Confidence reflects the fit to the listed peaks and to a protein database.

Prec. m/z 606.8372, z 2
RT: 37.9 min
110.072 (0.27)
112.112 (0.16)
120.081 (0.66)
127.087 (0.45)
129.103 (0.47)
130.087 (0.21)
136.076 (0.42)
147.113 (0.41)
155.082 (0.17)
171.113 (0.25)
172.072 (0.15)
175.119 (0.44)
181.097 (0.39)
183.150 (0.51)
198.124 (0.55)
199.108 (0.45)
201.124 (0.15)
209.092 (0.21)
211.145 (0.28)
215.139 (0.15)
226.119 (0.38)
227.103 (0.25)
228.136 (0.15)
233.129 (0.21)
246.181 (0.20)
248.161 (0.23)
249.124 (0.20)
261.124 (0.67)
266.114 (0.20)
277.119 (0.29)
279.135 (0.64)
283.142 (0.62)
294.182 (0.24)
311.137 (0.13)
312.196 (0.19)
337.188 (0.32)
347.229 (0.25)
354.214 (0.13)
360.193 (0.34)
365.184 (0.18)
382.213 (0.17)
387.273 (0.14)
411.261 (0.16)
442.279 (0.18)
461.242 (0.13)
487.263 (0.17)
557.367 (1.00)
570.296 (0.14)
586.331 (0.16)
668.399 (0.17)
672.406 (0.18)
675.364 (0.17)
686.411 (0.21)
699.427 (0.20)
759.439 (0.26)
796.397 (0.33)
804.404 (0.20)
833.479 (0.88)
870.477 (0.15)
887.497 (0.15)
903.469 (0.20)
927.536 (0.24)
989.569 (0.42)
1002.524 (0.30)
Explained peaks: 183.150 = a2, 175.119 = y1, 1002.524 = y9, 211.145 = b2, 759.439 = y7, 672.406 = y6, 112.112 = a1, 887.497 = y8, 870.477 = y8-NH3, 387.273 = y3
Possible identities:
  [+26.0157]-LADQSGLDVIR (35%)
  none of these (65%)
Measured neutral mass: 1211.660 Da

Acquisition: This one is from Homo sapiens. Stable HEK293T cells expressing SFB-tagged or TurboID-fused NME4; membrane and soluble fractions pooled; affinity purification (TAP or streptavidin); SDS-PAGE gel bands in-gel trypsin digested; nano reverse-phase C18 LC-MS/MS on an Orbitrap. Protein cleavage by trypsin. The peptide ions were fragmented by HCD; the mass spectrometer was Q Exactive HF.